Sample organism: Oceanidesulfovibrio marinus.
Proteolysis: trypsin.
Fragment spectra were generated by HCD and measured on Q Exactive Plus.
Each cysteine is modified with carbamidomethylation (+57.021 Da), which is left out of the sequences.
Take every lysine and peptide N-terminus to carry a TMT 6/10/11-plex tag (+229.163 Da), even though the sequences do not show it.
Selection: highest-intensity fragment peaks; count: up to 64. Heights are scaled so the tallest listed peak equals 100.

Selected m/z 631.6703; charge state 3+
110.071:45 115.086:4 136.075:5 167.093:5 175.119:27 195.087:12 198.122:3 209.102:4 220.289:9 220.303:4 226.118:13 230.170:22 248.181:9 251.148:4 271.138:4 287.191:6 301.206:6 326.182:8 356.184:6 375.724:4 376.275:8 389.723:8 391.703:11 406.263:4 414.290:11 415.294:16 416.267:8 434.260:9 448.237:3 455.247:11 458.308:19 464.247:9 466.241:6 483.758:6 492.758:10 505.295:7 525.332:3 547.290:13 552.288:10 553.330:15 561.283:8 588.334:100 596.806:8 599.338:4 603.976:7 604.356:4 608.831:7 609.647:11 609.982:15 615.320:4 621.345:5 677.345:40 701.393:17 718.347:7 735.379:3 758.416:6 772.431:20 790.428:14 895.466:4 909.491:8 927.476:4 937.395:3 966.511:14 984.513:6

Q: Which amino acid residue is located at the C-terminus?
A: That is arginine (R).

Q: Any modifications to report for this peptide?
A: Negative.

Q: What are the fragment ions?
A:
175.119,y1 +R
458.308,y4 +VAL
701.393,y7 +AGD
772.431,y8 +A
909.491,y9 +H
455.247,y9^2
966.511,y10 +G
483.758,y10^2
552.288,y11^2 +H
608.831,y12^2 +I
301.206,b1 +A
677.345,b4 +FND
790.428,b5 +I
464.247,b6^2 +H
984.513,b7 +G
492.758,b7^2
561.283,b8^2 +H
596.806,b9^2 +A
718.347,b12^2 +AGD
167.093,int. HG-28
195.087,int. HG
209.102,int. HA
251.148,int. IH
110.071,imm(H)
230.170,cleaved tag

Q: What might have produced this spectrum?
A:
* AFNDIHGHAAGDVALR (0.99)

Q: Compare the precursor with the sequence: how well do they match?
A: We calculate m/z 631.6691, so the error is +1.8 ppm.

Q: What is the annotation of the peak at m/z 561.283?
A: m/z: 561.283 | Ion: b8^2 | Description: the first 8 residues (AFNDIHGH), charge 2+

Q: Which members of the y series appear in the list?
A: y1, y4, y7, y8, y9, y10, y11 and y12.

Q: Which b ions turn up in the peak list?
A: b1, b4, b5, b6, b7, b8, b9 and b12.